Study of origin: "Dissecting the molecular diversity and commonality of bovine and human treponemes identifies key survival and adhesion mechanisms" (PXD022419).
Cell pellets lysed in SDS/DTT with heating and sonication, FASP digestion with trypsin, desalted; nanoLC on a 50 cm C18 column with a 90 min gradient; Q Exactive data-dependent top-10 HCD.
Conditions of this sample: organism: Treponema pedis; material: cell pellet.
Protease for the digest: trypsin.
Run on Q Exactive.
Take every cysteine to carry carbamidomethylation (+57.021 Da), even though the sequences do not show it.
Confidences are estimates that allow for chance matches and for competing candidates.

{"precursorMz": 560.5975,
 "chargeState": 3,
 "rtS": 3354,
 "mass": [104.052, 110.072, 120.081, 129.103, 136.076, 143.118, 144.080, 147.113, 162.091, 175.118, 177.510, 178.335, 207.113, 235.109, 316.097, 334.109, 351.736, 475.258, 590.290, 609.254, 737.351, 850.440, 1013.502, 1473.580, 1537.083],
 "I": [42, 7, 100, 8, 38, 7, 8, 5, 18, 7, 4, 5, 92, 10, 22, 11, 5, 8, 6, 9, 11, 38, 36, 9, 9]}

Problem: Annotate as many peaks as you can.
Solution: imm(F) 120.081, a2 207.113, imm(M) 104.052, y7 850.440, imm(Y) 136.076, y8 1013.502, internal DSM-H2O 316.097, y6 737.351, internal DSM 334.109, b2 235.109, y4 475.258, y1-H2O 129.103, y5 590.290, y1 147.113

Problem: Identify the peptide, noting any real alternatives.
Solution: SFDSMVYLFDRDGK
Assignment confidence: very strong, 99%